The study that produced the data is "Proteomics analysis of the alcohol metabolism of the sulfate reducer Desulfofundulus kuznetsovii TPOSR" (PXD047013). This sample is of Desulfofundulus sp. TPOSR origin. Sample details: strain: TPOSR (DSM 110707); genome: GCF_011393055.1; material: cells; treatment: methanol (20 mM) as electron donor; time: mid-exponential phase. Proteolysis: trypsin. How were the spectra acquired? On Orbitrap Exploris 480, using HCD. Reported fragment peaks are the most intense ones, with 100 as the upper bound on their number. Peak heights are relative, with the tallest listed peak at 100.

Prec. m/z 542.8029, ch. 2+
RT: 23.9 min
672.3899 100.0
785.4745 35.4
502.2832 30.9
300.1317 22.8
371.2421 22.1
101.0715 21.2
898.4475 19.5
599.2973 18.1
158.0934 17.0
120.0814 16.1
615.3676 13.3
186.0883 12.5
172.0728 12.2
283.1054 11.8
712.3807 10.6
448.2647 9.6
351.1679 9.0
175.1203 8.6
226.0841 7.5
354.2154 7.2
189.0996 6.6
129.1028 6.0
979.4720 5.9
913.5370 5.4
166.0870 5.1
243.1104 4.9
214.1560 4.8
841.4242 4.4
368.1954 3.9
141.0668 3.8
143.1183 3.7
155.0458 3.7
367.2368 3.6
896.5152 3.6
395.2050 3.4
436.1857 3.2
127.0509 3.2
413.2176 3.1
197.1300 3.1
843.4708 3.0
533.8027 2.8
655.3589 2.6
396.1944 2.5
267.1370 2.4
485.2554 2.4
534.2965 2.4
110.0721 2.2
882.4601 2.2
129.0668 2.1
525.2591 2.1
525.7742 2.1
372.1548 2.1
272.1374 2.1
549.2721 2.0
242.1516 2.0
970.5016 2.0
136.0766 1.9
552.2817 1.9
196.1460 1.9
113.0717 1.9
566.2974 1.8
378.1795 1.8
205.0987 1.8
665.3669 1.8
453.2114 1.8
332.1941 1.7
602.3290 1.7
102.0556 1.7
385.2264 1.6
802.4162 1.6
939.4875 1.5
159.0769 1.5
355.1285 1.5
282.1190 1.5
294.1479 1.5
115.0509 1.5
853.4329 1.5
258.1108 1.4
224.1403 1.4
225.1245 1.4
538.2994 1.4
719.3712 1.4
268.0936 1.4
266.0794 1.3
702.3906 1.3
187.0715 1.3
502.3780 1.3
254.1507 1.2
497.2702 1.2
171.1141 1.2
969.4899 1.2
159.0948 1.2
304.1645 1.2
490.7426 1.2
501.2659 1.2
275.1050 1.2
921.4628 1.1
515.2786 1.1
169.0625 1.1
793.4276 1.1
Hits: {"GNQLGIMPVR": 0.99}
PTMs: none
Calculated monoisotopic mass: 1083.5859 Da
Precursor mass error: +4.9 ppm
Cleavages seen: 7 of 9
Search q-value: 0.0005
Source protein: Translation initiation factor IF-3 (infC, A0A1M6F777)
Termini: one end was not made by the enzyme
Stretches of unproven order: G1-N2, P8-V9
Explained peaks: 101.0715 is imm. Q | 143.1183 is internal LG-CO | 155.0458 is b2-NH3 | 158.0934 is y1-NH3 | 159.0948 is y1-NH3 M+1 | 171.1141 is internal LG | 172.0728 is b2 | 175.1203 is y1 | 197.1300 is internal PV | 214.1560 is internal QL-CO | 242.1516 is internal QL | 243.1104 is internal NQ | 272.1374 is a3 | 282.1190 is b3-H2O | 283.1054 is b3-NH3 | 300.1317 is b3 | 354.2154 is y3-NH3 | 371.2421 is y3 | 395.2050 is b4-H2O | 396.1944 is b4-NH3 | 413.2176 is b4 | 453.2114 is b5-NH3 | 485.2554 is y4-NH3 | 502.2832 is y4 | 533.8027 is precursor-H2O++ | 566.2974 is b6-NH3 | 615.3676 is y5 | 655.3589 is y6-NH3 | 672.3899 is y6 | 785.4745 is y7 | 896.5152 is y8-NH3 | 913.5370 is y8